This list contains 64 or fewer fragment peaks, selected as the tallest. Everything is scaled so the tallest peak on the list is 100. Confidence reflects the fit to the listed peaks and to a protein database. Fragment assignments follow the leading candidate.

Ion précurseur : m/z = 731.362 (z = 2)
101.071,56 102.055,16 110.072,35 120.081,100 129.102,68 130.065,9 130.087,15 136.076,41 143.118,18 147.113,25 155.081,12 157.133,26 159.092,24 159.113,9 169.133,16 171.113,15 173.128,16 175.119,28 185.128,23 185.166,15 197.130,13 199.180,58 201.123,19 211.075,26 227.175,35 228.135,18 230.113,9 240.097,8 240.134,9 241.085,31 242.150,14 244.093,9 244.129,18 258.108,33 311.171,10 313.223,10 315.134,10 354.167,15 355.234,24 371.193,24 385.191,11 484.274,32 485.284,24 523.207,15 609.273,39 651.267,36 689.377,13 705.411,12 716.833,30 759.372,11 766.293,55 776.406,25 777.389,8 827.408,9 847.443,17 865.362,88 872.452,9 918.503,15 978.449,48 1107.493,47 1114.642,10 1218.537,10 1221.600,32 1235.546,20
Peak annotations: {"865.362": "y7", "199.180": "a2", "101.071": "Q immonium", "766.293": "y6", "978.449": "y8", "1107.493": "y9", "609.273": "y10-H2O++", "651.267": "y5", "227.175": "b2", "484.274": "b4", "175.119": "y1", "371.193": "LQE internal", "355.234": "b3", "1235.546": "y10", "102.055": "E immonium", "523.207": "y4", "1218.537": "y10-NH3"}
Proposed sequence: LLQEIVDQCMNR
Match confidence: 0.99
PTMs: none
Bonds covered: 8 of 11
Protein's organism: Homo sapiens
Order not fixed by the main ion series: C9-N11

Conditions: The biological source of the sample is Homo sapiens. Conditions of this sample: strain: HEK293; material: cell lysate; extract: GFP-Trap affinity pull-down. The enzyme used for digestion was trypsin. MS instrument: Q Exactive HF-X | fragmentation: HCD.